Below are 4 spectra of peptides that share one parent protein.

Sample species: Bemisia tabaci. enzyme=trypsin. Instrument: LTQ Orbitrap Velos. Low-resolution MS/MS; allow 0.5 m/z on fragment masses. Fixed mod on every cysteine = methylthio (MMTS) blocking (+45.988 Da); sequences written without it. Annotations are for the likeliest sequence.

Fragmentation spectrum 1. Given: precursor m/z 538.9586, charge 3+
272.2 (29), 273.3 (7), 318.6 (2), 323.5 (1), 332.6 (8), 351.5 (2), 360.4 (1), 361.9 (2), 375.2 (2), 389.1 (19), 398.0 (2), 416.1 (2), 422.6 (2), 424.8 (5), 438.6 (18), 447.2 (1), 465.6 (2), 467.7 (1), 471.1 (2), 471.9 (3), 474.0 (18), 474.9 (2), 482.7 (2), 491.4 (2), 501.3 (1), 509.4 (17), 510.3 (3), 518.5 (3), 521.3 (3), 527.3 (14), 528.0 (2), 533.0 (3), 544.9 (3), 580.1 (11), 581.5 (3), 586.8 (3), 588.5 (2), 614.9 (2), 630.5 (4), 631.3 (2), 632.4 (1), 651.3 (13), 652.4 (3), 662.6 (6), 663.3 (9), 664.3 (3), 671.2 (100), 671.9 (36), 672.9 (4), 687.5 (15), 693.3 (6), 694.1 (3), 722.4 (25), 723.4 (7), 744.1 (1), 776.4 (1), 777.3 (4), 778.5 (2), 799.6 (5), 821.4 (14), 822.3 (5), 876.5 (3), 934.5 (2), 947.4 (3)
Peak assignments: b9-H2O^2+ 474.0, b9^2+ 482.7, b10-H2O^2+ or y5 509.4, b10^2+ 518.5, y11-H2O^2+ or b5-NH3 527.3, y12^2+ 586.8, y13^2+ 630.5, y7 651.3, y7 13C 652.4, b6-H2O 663.3, y14^2+ 687.5, y8 722.4, y8 13C 723.4, b7-NH3 777.3, b7-NH3 13C 778.5, y9 821.4, y9 13C 822.3, b8-NH3 876.5, y10 934.5
Match: QLNSTHIVAAASAFGK
Estimated confidence: very strong
Not ruled out: none found

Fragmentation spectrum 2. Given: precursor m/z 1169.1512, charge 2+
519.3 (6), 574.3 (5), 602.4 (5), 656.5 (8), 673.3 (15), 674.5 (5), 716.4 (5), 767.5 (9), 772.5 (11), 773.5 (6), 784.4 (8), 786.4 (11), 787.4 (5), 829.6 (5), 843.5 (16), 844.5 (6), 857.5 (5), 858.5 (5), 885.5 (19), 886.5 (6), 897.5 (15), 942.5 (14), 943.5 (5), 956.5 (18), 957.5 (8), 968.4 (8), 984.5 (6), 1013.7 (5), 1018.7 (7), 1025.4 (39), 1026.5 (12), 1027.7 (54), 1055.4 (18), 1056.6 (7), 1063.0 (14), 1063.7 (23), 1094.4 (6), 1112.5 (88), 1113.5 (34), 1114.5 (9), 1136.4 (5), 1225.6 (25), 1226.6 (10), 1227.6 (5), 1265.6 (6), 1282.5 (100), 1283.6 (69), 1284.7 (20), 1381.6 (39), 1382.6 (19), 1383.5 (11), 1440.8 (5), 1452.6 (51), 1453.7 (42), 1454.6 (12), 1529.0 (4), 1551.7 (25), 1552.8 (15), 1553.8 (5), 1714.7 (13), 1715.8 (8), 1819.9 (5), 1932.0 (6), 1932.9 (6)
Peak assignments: y5 519.3, y16-H2O^2+ 767.5, y7 784.4, b7 786.4, b7 13C 787.4, a8 857.5, b8 885.5, b8 13C 886.5, y8 897.5, b9 956.5, b9 13C 957.5, y9 968.4, y10 1025.4, y10 13C 1026.5, y20^2+ 1027.7, b10 1055.4, b10 13C 1056.6, y21^2+ 1063.0, y11 1112.5, y11 13C 1113.5, b12 or y12 1225.6, y13-NH3 1265.6, y13 1282.5, y13 13C 1283.6, y14 1381.6, y14 13C 1382.6, b15 1440.8, y15 1452.6, y15 13C 1453.7, y16 1551.7, y16 13C 1552.8, b16 1553.8, y17 1714.7, y17 13C 1715.8, b19 1932.0, b19 13C 1932.9
Match: IVAPELYVAVGISGAIQHLAGMK
Estimated confidence: very strong
Not ruled out: none found

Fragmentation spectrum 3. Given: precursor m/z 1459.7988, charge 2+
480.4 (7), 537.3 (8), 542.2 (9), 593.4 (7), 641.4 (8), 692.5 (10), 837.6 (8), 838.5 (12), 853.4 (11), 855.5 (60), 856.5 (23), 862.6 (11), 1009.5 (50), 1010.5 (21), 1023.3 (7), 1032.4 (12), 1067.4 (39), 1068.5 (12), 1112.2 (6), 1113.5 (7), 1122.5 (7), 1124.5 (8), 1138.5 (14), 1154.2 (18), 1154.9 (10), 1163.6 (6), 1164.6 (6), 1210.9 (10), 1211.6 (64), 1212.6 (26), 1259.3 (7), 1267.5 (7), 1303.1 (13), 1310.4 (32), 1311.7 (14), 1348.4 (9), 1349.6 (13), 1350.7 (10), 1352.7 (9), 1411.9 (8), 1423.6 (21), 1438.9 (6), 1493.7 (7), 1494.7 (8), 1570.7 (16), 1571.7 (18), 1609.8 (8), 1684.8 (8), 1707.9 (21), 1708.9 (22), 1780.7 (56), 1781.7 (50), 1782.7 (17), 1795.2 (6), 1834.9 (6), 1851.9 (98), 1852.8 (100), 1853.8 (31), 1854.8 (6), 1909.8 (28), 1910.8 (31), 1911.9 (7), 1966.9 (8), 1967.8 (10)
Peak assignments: b5-H2O 480.4, y5 593.4, y6 692.5, b8-H2O 837.6, b8-NH3 838.5, b8 855.5, b8 13C 856.5, y8 862.6, y9 1009.5, y9 13C 1010.5, y19^2+ 1032.4, b10 1067.4, b10 13C 1068.5, y10 1124.5, b11 1138.5, y21^2+ 1154.2, b22^2+ 1163.6, y22^2+ 1210.9, y11 1211.6, y11 13C 1212.6, y23^2+ 1267.5, y24^2+ 1303.1, y12 1310.4, b13 1348.4, y25^2+ 1352.7, y13 1423.6, y14 1570.7, y14 13C 1571.7, b16 1707.9, b16 13C 1708.9, y16 1780.7, y16 13C 1781.7, y17-NH3 1834.9, y17 1851.9, y17 13C 1852.8, b18 1909.8, b18 13C 1910.8, y18 1966.9, y18 13C 1967.8
Match: TIVAINKDPDAPIFLVSDFGLVADLFK
Estimated confidence: very strong
Not ruled out: none found

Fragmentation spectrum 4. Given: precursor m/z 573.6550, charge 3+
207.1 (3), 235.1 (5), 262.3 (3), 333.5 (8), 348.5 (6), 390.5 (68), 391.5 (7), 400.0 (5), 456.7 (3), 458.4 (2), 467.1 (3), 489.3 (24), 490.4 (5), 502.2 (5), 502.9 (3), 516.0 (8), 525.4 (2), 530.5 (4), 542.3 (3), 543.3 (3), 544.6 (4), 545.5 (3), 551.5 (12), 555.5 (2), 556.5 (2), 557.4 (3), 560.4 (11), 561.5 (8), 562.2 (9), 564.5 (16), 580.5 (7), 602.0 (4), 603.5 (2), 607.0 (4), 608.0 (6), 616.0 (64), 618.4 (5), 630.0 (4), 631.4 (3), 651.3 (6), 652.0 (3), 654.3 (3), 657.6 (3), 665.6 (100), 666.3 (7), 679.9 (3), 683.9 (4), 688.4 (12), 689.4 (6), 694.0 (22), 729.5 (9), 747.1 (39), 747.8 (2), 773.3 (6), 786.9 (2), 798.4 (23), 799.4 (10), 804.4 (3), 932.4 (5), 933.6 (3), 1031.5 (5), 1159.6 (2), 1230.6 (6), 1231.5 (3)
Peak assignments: y2 262.3, y4 or b3 390.5, y5 489.3, y5 13C 490.4, y11^2+ 516.0, y12^2+ 551.5, y6 560.4, b11^2+ 580.5, y13^2+ 608.0, b12^2+ 616.0, b5 618.4, y7 631.4, y14^2+ or b13^2+ 665.6, y8 688.4, b14^2+ 694.0, b15^2+ 729.5, y15^2+ 747.1, b7 804.4, b8 932.4, b8 13C 933.6, b11 1159.6, b12 1230.6, b12 13C 1231.5
Match: LLYDLADKVGAAVGASR
Estimated confidence: very strong
Not ruled out: none found

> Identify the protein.
Electron transfer flavoprotein subunit alpha (BEMITA_LOCUS13043, A0A9P0AMY5).

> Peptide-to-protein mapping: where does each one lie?
QLNSTHIVAAASAFGK (107-122), LLYDLADKVGAAVGASR (238-254), IVAPELYVAVGISGAIQHLAGMK (274-296), TIVAINKDPDAPIFLVSDFGLVADLFK (300-326).

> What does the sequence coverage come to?
Coverage by residue: 83 of 335 (25%).